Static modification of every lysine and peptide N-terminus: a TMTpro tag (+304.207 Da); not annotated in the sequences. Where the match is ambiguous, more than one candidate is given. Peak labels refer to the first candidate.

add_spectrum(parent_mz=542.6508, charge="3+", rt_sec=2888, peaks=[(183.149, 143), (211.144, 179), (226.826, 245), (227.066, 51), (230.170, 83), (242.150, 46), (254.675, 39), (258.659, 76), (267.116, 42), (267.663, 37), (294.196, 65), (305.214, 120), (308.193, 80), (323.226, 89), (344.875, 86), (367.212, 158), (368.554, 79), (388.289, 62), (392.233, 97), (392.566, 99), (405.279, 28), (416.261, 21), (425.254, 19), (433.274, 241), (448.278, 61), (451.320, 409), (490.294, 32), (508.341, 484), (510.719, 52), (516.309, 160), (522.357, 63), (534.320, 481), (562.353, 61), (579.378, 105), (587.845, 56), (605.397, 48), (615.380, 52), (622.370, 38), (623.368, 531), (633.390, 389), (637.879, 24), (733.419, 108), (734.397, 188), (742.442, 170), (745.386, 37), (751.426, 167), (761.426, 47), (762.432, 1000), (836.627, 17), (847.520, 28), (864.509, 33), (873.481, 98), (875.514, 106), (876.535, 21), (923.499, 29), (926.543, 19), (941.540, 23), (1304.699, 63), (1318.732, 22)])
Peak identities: y1 (451.320), y2 (508.341), y2++ (254.675), y3 (623.368), y4 (751.426), y5 (864.509), b1 (433.274), b2 (534.320), b3 (633.390), b4 (762.432), b5 (875.514), y4-H2O (733.419), y4-NH3 (734.397), y4-H2O++ (367.212), b2-H2O (516.309), b3-H2O (615.380), a1 (405.279), a3 (605.397), a5 (847.520), int(IQ) (242.150), cleaved tag (305.214)
Match: QTVEIQDGK - 0.99
Modified residues: only the fixed ones; Molecular formula: C58[13C]14H122N14[15N]4O23; Intensity explained: 65%; Backbone bonds with an ion: 8 of 8; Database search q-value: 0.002; Residues the ladder does not order: none

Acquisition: The proteins had been digested by trypsin. Data were collected on Orbitrap Fusion Lumos.